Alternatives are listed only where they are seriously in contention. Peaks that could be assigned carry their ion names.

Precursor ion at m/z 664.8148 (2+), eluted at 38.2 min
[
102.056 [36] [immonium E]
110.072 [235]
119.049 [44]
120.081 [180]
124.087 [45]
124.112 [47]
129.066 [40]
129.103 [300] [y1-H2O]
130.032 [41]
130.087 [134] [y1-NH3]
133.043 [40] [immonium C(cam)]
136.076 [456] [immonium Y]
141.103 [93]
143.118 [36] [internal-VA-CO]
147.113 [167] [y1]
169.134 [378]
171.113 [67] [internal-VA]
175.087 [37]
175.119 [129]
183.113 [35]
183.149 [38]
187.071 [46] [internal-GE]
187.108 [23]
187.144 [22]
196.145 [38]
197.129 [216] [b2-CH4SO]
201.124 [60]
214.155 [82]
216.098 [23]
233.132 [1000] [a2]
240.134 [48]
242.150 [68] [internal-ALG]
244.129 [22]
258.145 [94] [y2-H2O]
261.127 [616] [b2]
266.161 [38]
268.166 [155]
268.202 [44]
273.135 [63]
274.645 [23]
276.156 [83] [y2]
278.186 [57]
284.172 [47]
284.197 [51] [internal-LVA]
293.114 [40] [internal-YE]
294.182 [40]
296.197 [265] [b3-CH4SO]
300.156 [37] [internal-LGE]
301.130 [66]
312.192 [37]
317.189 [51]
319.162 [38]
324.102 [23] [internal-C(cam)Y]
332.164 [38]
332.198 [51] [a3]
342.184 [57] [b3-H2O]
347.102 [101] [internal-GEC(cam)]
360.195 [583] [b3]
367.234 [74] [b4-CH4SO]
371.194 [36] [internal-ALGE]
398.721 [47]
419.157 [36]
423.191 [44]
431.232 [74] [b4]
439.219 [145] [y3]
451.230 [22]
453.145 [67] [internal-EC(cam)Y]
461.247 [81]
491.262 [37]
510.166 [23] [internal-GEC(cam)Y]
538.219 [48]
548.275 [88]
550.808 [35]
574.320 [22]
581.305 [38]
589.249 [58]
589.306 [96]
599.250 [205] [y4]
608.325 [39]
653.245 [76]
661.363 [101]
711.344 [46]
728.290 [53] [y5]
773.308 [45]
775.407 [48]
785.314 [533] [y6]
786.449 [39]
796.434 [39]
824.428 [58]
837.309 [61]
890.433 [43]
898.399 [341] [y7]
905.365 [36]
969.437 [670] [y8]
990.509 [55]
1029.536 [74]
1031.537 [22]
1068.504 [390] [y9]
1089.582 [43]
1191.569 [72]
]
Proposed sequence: M(ox)LVALGEC(cam)YEK [firm, 99%]
Intensity explained: 65% | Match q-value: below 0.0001 | Precursor neutral mass: 1327.615 Da | Residues whose order the peaks leave open: M1-L2

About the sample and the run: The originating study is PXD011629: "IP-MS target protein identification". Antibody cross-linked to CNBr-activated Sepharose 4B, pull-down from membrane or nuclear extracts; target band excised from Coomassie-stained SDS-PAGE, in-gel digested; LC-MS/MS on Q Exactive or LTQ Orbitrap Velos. Sample details: material: SDS-PAGE gel band of immunoprecipitate; treatment: immunoprecipitation with monoclonal antibody; extract: antibody pull-down, in-gel digest. Proteolytic enzyme: trypsin. Fragmentation was done with HCD.